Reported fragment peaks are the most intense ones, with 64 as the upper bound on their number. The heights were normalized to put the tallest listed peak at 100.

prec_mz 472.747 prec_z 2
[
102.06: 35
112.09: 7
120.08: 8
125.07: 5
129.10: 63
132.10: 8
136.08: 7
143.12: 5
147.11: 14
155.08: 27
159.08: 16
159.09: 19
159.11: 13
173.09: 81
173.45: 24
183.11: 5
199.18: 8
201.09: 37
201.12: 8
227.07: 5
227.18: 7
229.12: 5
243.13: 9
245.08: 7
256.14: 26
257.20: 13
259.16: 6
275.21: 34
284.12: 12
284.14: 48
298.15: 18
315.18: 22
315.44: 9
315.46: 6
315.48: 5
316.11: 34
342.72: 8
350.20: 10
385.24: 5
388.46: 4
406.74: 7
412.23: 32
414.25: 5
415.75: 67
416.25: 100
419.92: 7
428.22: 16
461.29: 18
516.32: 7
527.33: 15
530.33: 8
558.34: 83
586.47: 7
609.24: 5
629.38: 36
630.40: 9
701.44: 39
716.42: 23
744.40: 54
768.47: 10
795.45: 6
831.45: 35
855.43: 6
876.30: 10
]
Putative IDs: {"AEDAPWKK": 0.98}
PTMs: none
Bond coverage: 6 of 7
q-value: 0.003
Observed mass: 943.479 Da
Peak identities: 147.11 (y1 +K), 275.21 (y2 +K), 461.29 (y3 +W), 558.34 (y4 +P), 629.38 (y5 +A), 744.40 (y6 +D), 201.09 (b2 +AE), 316.11 (b3 +D), 129.10 (y1-H2O), 257.20 (y2-H2O), 855.43 (y7-H2O), 428.22 (y7-H2O++), 173.09 (a2), 284.12 (DAP internal), 412.23 (PWK internal), 102.06 (imm E), 159.09 (imm W)

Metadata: The sample derives from Homo sapiens. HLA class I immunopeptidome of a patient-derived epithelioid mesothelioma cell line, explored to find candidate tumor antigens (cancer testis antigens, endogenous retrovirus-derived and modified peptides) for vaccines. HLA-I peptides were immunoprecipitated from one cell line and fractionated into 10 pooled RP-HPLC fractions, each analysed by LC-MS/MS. Peptides analyzed as is, no protease digest. Instrument | Orbitrap Fusion.